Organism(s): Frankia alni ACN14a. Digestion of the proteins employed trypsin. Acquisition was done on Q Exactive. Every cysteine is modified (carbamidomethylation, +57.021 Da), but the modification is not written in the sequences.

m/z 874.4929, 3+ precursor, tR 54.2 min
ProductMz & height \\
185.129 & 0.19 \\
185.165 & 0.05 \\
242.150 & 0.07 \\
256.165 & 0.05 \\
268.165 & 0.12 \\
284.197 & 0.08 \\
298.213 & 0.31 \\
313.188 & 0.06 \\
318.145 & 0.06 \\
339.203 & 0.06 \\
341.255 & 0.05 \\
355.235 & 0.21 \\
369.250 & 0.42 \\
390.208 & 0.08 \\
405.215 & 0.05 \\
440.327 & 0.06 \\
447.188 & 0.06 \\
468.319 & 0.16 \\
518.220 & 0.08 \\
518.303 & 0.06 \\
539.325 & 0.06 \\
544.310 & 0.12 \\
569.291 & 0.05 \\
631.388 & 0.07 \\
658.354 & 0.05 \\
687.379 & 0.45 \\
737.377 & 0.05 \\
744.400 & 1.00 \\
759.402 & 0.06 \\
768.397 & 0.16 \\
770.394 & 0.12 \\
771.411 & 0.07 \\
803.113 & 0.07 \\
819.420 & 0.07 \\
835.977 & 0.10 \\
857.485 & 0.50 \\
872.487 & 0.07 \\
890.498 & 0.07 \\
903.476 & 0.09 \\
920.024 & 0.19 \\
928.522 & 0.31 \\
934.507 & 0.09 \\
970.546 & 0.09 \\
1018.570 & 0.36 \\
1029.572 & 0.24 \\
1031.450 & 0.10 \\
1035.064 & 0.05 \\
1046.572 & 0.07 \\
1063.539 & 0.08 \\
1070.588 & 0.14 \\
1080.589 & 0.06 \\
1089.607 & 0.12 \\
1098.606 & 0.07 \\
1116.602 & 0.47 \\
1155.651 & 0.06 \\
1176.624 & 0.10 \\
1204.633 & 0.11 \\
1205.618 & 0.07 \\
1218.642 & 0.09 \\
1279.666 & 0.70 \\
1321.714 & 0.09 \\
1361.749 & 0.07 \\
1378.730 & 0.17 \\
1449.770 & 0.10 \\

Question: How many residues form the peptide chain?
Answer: Peptide length = 26 residues.

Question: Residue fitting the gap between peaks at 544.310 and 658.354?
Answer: The step is 114.044; asparagine (N) has residue mass 114.043 and matches it.

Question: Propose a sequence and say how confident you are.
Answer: LTPGIAETPAPVLGKLEYLNPGGSVK [0.99]

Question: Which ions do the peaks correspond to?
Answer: 544.31 y6 | 658.35 y7 +N | 934.51 y9 +YL | 1063.54 y10 +E | 1176.62 y11 +L | 1361.75 y13 +GK | 835.98 y16²⁺ +PVL | 920.02 y18²⁺ +PA | 970.55 y19²⁺ +T | 1035.06 y20²⁺ +E | 1070.59 y21²⁺ +A | 1155.65 y23²⁺ +GI | 803.11 y24³⁺ +P | 1116.60 b22²⁺ | 284.20 a3